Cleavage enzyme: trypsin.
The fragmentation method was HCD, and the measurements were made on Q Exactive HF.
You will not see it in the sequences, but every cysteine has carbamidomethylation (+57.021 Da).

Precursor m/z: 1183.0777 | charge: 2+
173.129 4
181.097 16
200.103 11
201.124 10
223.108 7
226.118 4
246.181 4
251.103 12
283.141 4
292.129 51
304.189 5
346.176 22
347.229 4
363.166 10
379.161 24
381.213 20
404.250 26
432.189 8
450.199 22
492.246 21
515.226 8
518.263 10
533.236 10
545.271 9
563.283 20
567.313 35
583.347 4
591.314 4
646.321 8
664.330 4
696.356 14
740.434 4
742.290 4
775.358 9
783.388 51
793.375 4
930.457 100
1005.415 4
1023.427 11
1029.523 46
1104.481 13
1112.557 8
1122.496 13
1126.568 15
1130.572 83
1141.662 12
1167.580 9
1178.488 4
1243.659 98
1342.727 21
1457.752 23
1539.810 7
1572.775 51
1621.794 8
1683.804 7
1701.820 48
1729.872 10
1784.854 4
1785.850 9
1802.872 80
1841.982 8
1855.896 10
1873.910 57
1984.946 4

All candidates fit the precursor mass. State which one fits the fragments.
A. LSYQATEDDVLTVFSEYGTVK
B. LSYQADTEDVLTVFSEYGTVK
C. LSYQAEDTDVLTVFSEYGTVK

Which one? A, LSYQATEDDVLTVFSEYGTVK. Per candidate, the matched b and y ions number 23 for A, 19 for B and 19 for C.

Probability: 0.99
Marked peaks: y2+ (246.181), y3+ (347.229), y4+ (404.250), y5+ (567.313), y6+ (696.356), y7+ (783.388), y8+ (930.457), y9+ (1029.523), y10+ (1130.572), y11+ (1243.659), y12+ (1342.727), y13+ (1457.752), y14+ (1572.775), y15+ (1701.820), y16+ (1802.872), y17+ (1873.910), b2+ (201.124), b4+ (492.246), b5+ (563.283), b6+ (664.330), b7+ (793.375), b9+ (1023.427), b10+ (1122.496), y10-H2O+ (1112.557), y15-H2O+ (1683.804), y16-H2O+ (1784.854), y16-NH3+ (1785.850), y17-H2O+ (1855.896), y18-NH3+ (1984.946), b3-H2O+ (346.176), b5-H2O+ (545.271), b6-H2O+ (646.321), b7-H2O+ (775.358), b9-H2O+ (1005.415), b10-H2O+ (1104.481), a2+ (173.129), int QA (200.103), int SY-CO (223.108), int SY (251.103), int YQ (292.129), int YQA (363.166), int SYQ (379.161), int SYQA (450.199)